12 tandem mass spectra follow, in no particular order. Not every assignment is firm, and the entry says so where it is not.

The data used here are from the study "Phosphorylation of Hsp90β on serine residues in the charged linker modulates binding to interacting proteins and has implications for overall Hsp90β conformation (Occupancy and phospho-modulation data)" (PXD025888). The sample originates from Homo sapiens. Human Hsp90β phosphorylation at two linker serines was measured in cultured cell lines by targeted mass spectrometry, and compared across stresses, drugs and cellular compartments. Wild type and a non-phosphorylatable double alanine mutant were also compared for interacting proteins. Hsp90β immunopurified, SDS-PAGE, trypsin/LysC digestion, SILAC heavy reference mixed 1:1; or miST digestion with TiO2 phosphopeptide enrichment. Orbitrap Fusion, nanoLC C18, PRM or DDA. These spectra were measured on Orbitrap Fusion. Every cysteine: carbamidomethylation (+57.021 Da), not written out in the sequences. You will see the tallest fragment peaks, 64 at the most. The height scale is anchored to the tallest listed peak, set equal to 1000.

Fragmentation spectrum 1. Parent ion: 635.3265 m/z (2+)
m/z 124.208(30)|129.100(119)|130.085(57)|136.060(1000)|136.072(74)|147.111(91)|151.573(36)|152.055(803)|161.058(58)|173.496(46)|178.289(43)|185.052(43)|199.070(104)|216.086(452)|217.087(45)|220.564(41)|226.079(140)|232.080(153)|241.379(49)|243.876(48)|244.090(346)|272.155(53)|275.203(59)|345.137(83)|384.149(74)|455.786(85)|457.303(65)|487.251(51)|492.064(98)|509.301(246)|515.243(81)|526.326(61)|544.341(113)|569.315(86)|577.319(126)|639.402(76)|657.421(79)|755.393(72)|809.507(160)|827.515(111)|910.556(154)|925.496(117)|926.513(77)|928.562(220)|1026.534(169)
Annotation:
147.111  y(1)
275.203  y(2)
755.393  y(6)
925.496  y(8)
1026.534  y(9)
244.090  b(2)
345.137  b(3)
515.243  b(5)
129.100  y(1)-H2O
130.085  y(1)-NH3
457.303  y(4)-H3PO4
544.341  y(5)-H3PO4
657.421  y(6)-H3PO4
827.515  y(8)-H3PO4
928.562  y(9)-H3PO4
226.079  b(2)-H2O
384.149  b(4)-H2O
487.251  a(5)
272.155  int. TGL
926.513  y(8) 13C
Leading candidate: NETGLLSS[Phospho]IKK
Confidence in the match: 80%
Next best: NETGLLS[Phospho]SIKK (confidence 15%)

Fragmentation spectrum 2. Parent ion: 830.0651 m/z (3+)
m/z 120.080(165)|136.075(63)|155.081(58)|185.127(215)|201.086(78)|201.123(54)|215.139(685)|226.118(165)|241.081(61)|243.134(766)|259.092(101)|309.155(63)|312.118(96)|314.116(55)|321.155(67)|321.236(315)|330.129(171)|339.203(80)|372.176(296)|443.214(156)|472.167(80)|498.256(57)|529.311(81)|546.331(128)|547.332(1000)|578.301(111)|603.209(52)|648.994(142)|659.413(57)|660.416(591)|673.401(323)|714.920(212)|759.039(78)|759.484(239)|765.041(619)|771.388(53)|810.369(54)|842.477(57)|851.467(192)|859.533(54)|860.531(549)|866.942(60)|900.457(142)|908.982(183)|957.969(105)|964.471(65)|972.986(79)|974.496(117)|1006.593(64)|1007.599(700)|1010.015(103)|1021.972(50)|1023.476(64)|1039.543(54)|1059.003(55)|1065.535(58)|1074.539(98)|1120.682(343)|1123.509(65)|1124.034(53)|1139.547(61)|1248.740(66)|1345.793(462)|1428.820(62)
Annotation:
185.127  y(1)
321.236  y(2)
547.332  y(4)
660.416  y(5)
759.484  y(6)
860.531  y(7)
1007.599  y(8)
1120.682  y(9)
1248.740  y(10)
1345.793  y(11)
673.401  y(11)++
900.457  y(15)++
957.969  y(16)++
1059.003  y(18)++
243.134  b(2)
372.176  b(3)
443.214  b(4)
1428.820  y(12)-H3PO4
714.920  y(12)-H3PO4++
851.467  y(15)-H3PO4++
908.982  y(16)-H3PO4++
974.496  y(17)-H3PO4++
1010.015  y(18)-H3PO4++
1074.539  y(19)-H3PO4++
215.139  a(2)
201.086  int. EA
201.123  int. TV
226.118  int. PQ
241.081  int. EE-H2O
259.092  int. EE
312.118  int. EEA-H2O
330.129  int. EEA
339.203  int. PQL
120.080  Imm-F
Leading candidate: IEEAMDGSET[Phospho]PQLFTVLPEK[Label:13C(6)15N(2)]R[Label:13C(6)15N(4)]
Confidence in the match: 95%
Next best: none found
PTMs: phosphorylation on T10, a heavy SILAC label on K20 and a heavy SILAC label on R21
Molecular formula: C92[13C]12H169N20[15N]6O39PS
Backbone bonds with an ion: 15 of 20

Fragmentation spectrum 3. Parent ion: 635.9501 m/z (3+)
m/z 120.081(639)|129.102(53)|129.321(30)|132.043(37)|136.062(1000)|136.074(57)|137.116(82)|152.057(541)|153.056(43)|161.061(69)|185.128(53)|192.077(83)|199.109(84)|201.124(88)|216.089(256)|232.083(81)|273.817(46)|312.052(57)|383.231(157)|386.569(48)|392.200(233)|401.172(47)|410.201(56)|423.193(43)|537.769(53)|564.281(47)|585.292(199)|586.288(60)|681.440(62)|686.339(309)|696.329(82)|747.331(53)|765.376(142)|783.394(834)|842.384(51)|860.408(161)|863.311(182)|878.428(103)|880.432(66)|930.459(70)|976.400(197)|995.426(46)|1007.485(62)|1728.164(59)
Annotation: nothing assigned
Leading candidate: no peptide assigned

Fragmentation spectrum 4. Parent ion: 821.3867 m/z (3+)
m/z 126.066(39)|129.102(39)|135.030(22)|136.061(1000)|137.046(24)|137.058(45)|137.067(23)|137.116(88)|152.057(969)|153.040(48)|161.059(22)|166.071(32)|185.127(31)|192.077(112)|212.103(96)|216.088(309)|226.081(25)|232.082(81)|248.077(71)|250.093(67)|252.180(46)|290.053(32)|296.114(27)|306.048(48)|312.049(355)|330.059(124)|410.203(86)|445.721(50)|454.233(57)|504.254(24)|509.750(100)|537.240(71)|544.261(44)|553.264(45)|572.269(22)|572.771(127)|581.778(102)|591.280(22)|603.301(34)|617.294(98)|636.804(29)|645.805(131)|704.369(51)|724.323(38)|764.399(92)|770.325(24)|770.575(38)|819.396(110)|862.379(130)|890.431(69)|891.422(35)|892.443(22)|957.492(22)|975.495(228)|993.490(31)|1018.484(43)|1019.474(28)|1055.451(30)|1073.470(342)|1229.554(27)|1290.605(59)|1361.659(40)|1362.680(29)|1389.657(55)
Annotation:
252.180  y(2)
862.379  y(8)
1073.470  y(10)
537.240  y(10)++
1229.554  y(12)
504.254  b(4)
591.280  b(5)
704.369  b(6)
819.396  b(7)
410.203  b(7)++
890.431  b(8)
445.721  b(8)++
1018.484  b(9)
509.750  b(9)++
553.264  b(10)++
581.778  b(11)++
617.294  b(12)++
1290.605  b(13)
645.805  b(13)++
1389.657  b(14)
137.116  y(1)-H2O
764.399  y(8)-H3PO4
975.495  y(10)-H3PO4
544.261  b(10)-H2O++
572.771  b(11)-H2O++
636.804  b(13)-H2O++
1361.659  a(14)
891.422  b(8) 13C
1019.474  b(9) 13C
1362.680  a(14) 13C
Leading candidate: R[Label:13C(6)15N(4)]EHASIDAQSGAGVPNPSTSAS[Phospho]PK[Label:13C(6)15N(2)]
Confidence in the match: 45%
Next best: R[Label:13C(6)15N(4)]EHASIDAQSGAGVPNPSTS[Phospho]ASPK[Label:13C(6)15N(2)] (confidence 25%); R[Label:13C(6)15N(4)]EHASIDAQSGAGVPNPS[Phospho]TSASPK[Label:13C(6)15N(2)] (confidence 15%); R[Label:13C(6)15N(4)]EHASIDAQSGAGVPNPST[Phospho]SASPK[Label:13C(6)15N(2)] (confidence 10%)

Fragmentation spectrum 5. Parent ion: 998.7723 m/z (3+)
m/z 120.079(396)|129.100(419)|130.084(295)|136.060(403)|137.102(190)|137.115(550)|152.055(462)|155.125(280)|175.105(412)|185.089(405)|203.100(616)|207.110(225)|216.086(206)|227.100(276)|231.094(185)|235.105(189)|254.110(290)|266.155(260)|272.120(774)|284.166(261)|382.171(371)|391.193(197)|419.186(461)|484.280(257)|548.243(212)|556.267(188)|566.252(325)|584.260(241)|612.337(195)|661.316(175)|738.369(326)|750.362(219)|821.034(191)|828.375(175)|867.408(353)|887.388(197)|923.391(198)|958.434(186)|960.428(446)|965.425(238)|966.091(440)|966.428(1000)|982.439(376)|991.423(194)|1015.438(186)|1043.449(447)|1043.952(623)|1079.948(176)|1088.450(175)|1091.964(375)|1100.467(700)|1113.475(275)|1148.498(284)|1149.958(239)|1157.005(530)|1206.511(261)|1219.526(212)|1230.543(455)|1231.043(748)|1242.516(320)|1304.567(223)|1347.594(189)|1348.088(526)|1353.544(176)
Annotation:
155.125  y(1)
284.166  y(2)
484.280  y(4)
612.337  y(5)
203.100  b(2)
584.260  b(5)
1015.438  b(17)++
137.115  y(1)-H2O
266.155  y(2)-H2O
738.369  y(7)-H3PO4
867.408  y(8)-H3PO4
982.439  y(9)-H3PO4
1113.475  y(10)-H3PO4
1242.516  y(11)-H3PO4
1043.449  y(18)-H3PO4++
1100.467  y(19)-H3PO4++
1157.005  y(20)-H3PO4++
1230.543  y(21)-H3PO4++
185.089  b(2)-H2O
272.120  b(3)-H2O
419.186  b(4)-H2O
566.252  b(5)-H2O
175.105  a(2)
556.267  a(5)
966.091  p-H3PO4+++
207.110  int. SF-CO
227.100  int. PE
235.105  int. SF
382.171  int. SFF
120.079  Imm-F
966.428  p-H3PO4+++ 13C
1043.952  y(18)-H3PO4++ 13C
1231.043  y(21)-H3PO4++ 13C
Leading candidate: TTSFFLNSPEK[Label:13C(6)15N(2)]EHQEMDEGS[Phospho]QSLEK[Label:13C(6)15N(2)]
Confidence in the match: 98%
Next best: none found
PTMs: a heavy SILAC label on K11, phosphorylation on S20 and a heavy SILAC label on K25
Molecular formula: C111[13C]12H189N28[15N]4O50PS
Backbone bonds with an ion: 7 of 24

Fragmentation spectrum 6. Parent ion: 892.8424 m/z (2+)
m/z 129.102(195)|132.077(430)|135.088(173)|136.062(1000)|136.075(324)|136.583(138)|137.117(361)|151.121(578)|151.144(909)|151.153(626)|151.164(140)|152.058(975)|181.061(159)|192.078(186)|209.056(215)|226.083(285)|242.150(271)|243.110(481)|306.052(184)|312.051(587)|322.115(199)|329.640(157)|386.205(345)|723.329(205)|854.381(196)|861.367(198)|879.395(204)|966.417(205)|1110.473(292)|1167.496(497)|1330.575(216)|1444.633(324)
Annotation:
242.150  y(2)
386.205  y(4)
723.329  y(7)
243.110  b(2)
879.395  y(9)-H3PO4
966.417  y(10)-H3PO4
1110.473  y(12)-H3PO4
1167.496  y(13)-H3PO4
1330.575  y(14)-H3PO4
1444.633  y(16)-H3PO4
226.083  b(2)-NH3
136.075  Imm-Y
Leading candidate: NQGGYGGSSSS[Phospho]SSYGSGR[Label:13C(6)15N(4)]
Confidence in the match: 50%
Next best: NQGGYGGSSS[Phospho]SSSYGSGR[Label:13C(6)15N(4)] (confidence 30%); NQGGYGGSS[Phospho]SSSSYGSGR[Label:13C(6)15N(4)] (confidence 10%)

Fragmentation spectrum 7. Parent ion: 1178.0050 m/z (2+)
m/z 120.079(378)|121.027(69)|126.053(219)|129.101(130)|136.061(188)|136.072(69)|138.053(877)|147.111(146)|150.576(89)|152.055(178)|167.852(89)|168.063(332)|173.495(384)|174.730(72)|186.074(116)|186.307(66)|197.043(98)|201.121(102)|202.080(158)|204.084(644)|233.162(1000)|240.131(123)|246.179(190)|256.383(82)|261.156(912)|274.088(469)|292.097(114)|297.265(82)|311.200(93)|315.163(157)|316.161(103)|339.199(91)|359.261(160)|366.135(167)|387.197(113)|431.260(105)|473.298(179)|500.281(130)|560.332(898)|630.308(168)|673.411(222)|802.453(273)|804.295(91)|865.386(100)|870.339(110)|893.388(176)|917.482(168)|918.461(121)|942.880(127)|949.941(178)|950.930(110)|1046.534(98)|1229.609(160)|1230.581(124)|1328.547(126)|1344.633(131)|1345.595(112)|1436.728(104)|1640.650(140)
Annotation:
147.111  y(1)
246.179  y(2)
359.261  y(3)
473.298  y(4)
560.332  y(5)
673.411  y(6)
802.453  y(7)
917.482  y(8)
1046.534  y(9)
261.156  b(2)
431.260  b(4)
129.101  y(1)-H2O
1640.650  y(14)-H3PO4
500.281  b(5)-H2O
233.162  a(2)
201.121  int. IS
202.080  int. SN
315.163  int. ISN
120.079  Imm-F
Leading candidate: FIIGSVS[Phospho]EDNS[Phospho]EDEISNLVK
Confidence in the match: 80%
Next best: FIIGS[Phospho]VSEDNS[Phospho]EDEISNLVK (confidence 15%)

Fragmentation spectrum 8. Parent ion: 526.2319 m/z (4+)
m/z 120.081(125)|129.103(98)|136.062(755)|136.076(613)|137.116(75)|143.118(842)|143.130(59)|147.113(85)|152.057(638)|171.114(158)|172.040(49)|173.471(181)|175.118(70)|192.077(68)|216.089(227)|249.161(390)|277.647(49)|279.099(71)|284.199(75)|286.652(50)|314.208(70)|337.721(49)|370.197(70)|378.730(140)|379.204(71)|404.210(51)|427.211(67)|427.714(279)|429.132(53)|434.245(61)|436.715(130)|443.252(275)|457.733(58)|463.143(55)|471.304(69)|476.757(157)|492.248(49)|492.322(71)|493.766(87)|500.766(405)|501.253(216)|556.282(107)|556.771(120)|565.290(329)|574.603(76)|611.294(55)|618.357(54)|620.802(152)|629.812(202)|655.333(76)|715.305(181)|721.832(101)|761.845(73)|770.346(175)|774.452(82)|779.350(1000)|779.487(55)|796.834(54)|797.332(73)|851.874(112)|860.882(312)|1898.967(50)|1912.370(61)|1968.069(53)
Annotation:
147.113  y(1)
471.304  y(4)
314.208  y(5)++
378.730  y(6)++
443.252  y(7)++
500.766  y(8)++
565.290  y(9)++
629.812  y(10)++
171.114  b(2)
284.199  b(3)
129.103  y(1)-H2O
434.245  y(7)-H2O++
492.248  y(8)-NH3++
556.282  y(9)-H2O++
556.771  y(9)-NH3++
620.802  y(10)-H2O++
721.832  y(12)-H3PO4++
779.350  y(13)-H3PO4++
860.882  y(14)-H3PO4++
143.118  a(2)
279.099  int. YD
136.076  Imm-Y
Leading candidate: GLLYDS[Phospho]DEEDEERPARK
Confidence in the match: 99%
Next best: none found
PTMs: phosphorylation on S6
Molecular formula: C84H133N24O37P
Backbone bonds with an ion: 10 of 16

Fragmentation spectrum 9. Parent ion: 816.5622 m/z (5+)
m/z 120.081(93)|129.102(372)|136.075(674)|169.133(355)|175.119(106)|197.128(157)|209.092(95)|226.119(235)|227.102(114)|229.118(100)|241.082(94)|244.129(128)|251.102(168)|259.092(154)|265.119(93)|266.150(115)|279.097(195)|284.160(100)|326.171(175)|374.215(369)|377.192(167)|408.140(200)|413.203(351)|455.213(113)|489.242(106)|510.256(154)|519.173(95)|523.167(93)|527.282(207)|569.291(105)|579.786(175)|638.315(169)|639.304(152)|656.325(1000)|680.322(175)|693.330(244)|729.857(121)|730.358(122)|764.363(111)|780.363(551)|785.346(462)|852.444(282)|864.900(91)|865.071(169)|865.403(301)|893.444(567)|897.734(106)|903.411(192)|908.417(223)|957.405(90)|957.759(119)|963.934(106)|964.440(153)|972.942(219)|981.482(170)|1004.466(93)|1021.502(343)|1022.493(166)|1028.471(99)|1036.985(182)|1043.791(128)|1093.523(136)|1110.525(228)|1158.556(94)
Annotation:
175.119  y(1)
374.215  y(3)
489.242  y(4)
693.330  y(6)
780.363  y(7)
893.444  y(8)
1021.502  y(9)
1158.556  y(10)
579.786  y(10)++
680.322  y(12)++
729.857  y(13)++
957.405  y(17)++
897.734  y(23)+++
244.129  b(2)
527.282  b(5)
656.325  b(6)
377.192  b(7)++
852.444  b(8)
981.482  b(9)
1110.525  b(10)
764.363  y(14)-H3PO4++
864.900  y(16)-H3PO4++
908.417  y(17)-H3PO4++
972.942  y(18)-H3PO4++
1036.985  y(19)-H3PO4++
226.119  b(2)-H2O
227.102  b(2)-NH3
510.256  b(5)-NH3
638.315  b(6)-H2O
639.304  b(6)-NH3
169.133  int. PV-CO
197.128  int. PV
229.118  int. VE
241.082  int. EE-H2O
251.102  int. YD-CO
259.092  int. EE
266.150  int. PSV-H2O
279.097  int. YD
284.160  int. PSV
326.171  int. VEP
408.140  int. EYD
413.203  int. PSVE
455.213  int. EPVE
523.167  int. DYED
120.081  Imm-F
136.075  Imm-Y
730.358  y(13)++ 13C
1022.493  y(9) 13C
Leading candidate: DKPSVEPVEEYDYEDLKESSNS[Phospho]VSNHQLSGFDQAR
Confidence in the match: 70%
Next best: DKPSVEPVEEYDYEDLKESS[Phospho]NSVSNHQLSGFDQAR (confidence 20%); DKPSVEPVEEYDYEDLKES[Phospho]SNSVSNHQLSGFDQAR (confidence 5%)

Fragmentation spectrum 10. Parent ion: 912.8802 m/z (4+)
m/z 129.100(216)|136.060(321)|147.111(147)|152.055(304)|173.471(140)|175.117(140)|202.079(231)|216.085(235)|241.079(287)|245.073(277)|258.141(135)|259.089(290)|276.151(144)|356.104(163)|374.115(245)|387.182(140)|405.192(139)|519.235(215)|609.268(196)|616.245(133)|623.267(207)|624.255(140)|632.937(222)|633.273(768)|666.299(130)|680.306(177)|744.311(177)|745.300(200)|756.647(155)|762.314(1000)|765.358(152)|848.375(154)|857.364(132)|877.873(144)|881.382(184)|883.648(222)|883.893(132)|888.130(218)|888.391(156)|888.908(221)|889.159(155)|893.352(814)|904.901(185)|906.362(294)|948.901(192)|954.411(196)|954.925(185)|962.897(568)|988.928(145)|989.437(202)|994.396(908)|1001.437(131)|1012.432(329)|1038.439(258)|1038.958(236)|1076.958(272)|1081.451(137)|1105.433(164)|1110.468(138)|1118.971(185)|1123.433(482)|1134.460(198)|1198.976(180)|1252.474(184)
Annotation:
147.111  y(1)
276.151  y(2)
405.192  y(3)
519.235  y(4)
633.273  y(5)
762.314  y(6)
893.352  y(7)
994.396  y(8)
1123.433  y(9)
1252.474  y(10)
906.362  b(16)++
962.897  b(17)++
1012.432  b(18)++
1076.958  b(19)++
1134.460  b(20)++
756.647  b(20)+++
1198.976  b(21)++
129.100  y(1)-H2O
258.141  y(2)-H2O
387.182  y(3)-H2O
616.245  y(5)-NH3
744.311  y(6)-H2O
745.300  y(6)-NH3
1105.433  y(9)-H2O
857.364  b(16)-H3PO4++
241.079  int. EE-H2O
245.073  int. ED
259.089  int. EE
356.104  int. EDE-H2O
374.115  int. EDE
765.358  int. PKWTHD
Leading candidate: SGSS[Phospho]PKWTHDKYQGDGIVEDEEETMENNEEK
Confidence in the match: 75%
Next best: SGS[Phospho]SPKWTHDKYQGDGIVEDEEETMENNEEK (confidence 15%)

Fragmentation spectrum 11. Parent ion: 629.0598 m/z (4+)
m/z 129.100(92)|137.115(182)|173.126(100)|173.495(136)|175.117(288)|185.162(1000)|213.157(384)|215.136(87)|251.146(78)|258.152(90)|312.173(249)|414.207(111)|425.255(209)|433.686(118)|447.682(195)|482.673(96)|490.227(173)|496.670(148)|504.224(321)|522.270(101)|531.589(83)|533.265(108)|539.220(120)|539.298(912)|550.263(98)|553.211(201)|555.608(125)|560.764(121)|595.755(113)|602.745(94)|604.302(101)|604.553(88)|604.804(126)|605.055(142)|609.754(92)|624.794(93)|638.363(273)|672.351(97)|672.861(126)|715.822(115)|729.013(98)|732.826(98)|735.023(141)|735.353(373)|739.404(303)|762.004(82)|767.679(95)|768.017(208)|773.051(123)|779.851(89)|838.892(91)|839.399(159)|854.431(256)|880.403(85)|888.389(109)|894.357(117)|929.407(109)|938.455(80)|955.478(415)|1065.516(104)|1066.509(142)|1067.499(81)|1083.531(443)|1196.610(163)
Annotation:
175.117  y(1)
312.173  y(2)
425.255  y(3)
539.298  y(4)
638.363  y(5)
739.404  y(6)
854.431  y(7)
955.478  y(8)
1083.531  y(9)
1196.610  y(10)
767.679  y(19)+++
213.157  b(2)
602.745  b(10)++
715.822  b(12)++
779.851  b(13)++
522.270  y(4)-NH3
938.455  y(8)-NH3
1065.516  y(9)-H2O
1066.509  y(9)-NH3
533.265  y(9)-H2O++
838.892  b(15)-H3PO4++
929.407  b(16)-H2O++
185.162  a(2)
604.553  p-H3PO4++++
624.794  p-NH3++++
251.146  int. HL
604.804  p-H3PO4++++ 13C
605.055  p-H3PO4++++ 13C2
768.017  y(19)+++ 13C
839.399  b(15)-H3PO4++ 13C
1067.499  y(9)-NH3 13C
Leading candidate: VLATEDRS[Phospho]DHLIQTDTVNLHR
Confidence in the match: 75%
Next best: VLAT[Phospho]EDRSDHLIQTDTVNLHR (confidence 25%)

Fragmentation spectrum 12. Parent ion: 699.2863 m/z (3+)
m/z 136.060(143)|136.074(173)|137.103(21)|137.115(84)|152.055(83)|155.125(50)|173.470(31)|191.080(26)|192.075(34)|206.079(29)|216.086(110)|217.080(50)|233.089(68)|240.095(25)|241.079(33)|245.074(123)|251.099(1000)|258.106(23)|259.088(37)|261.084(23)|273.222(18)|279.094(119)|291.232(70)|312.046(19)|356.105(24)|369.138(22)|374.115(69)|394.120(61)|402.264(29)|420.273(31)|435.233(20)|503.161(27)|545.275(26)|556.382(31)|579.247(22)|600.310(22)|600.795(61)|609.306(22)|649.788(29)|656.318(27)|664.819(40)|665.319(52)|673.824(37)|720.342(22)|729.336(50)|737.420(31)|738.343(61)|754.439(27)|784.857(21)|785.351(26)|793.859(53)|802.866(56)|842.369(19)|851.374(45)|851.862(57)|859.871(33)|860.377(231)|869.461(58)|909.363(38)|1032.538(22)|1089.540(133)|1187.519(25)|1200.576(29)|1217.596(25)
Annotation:
155.125  y(1)
291.232  y(2)
420.273  y(3)
556.382  y(4)
1187.519  y(9)
851.862  y(13)++
909.363  y(14)++
279.094  b(2)
394.120  b(3)
137.115  y(1)-H2O
273.222  y(2)-H2O
402.264  y(3)-H2O
754.439  y(6)-H3PO4
869.461  y(7)-H3PO4
435.233  y(7)-H3PO4++
1032.538  y(8)-H3PO4
1089.540  y(9)-H3PO4
545.275  y(9)-H3PO4++
1217.596  y(10)-H3PO4
609.306  y(10)-H3PO4++
649.788  y(10)-NH3++
673.824  y(11)-H3PO4++
738.343  y(12)-H3PO4++
802.866  y(13)-H3PO4++
860.377  y(14)-H3PO4++
261.084  b(2)-H2O
251.099  a(2)
217.080  int. DE-CO
240.095  int. EQ-H2O
241.079  int. EE-H2O
245.074  int. DE
258.106  int. EQ
259.088  int. EE
356.105  int. DEE-H2O
374.115  int. DEE
503.161  int. DEEE
136.074  Imm-Y
Leading candidate: DYDEEEQGYDS[Phospho]EK[Label:13C(6)15N(2)]EK[Label:13C(6)15N(2)]K[Label:13C(6)15N(2)]
Confidence in the match: 99%
Next best: none found
PTMs: phosphorylation on S11, a heavy SILAC label on K13, a heavy SILAC label on K15 and a heavy SILAC label on K16
Molecular formula: C65[13C]18H123N14[15N]6O40P
Backbone bonds with an ion: 7 of 15